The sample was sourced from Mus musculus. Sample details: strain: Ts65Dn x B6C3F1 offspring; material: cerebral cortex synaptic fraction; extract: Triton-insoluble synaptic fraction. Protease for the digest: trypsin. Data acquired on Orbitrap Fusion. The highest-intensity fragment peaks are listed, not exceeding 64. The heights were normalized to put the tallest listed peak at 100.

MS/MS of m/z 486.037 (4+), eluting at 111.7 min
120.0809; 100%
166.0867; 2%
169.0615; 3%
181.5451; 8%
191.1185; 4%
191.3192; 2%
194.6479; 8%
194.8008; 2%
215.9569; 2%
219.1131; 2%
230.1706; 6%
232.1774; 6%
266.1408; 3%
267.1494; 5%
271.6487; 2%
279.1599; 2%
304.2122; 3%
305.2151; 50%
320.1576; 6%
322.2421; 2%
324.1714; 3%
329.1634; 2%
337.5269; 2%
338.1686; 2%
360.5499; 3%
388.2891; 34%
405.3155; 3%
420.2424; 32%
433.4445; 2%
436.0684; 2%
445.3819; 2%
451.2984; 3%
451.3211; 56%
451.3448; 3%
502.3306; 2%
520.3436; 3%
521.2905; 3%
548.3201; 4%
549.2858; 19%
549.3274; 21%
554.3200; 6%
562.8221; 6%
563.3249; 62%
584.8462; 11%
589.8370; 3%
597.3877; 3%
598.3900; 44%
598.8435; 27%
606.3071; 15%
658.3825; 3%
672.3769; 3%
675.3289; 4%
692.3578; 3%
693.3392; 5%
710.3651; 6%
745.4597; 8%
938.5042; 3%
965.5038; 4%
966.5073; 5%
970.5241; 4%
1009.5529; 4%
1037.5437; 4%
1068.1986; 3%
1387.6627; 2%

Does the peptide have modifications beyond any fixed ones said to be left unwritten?
Yes, this peptide has a TMTpro tag on the N-terminus, a TMTpro tag on K5 and a TMTpro tag on K9.

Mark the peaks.
120.0809 imm. F
191.1185 AF-CO internal
219.1131 AF internal
305.2151 intact tag
420.2424 b1
451.3211 y1
502.3306 SK(+304.21)-H2O internal
520.3436 SK(+304.21) internal
521.2905 a2
549.2858 b2
554.3200 b5-H2O(2+)
563.3249 b5(2+)
589.8370 b6-H2O(2+)
598.3900 y2
598.8435 b6(2+)
606.3071 b3
672.3769 b7(2+)
675.3289 b4-H2O
693.3392 b4
745.4597 y3

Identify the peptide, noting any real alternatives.
(+304.21)-DEGSK(+304.21)AFFK(+304.21)
Confidence: 99%
Competing matches: n/a

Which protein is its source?
ADP/ATP translocase 2 (Slc25a5, P51881), residues 264 to 272.

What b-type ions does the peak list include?
b1, b2, b3, b4, b5, b6 and b7.

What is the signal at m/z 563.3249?
The m/z 563.3249 peak is b5(2+), meaning the first 5 residues (DEGSK), charge 2+.

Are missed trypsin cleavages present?
1 skipped, after K5.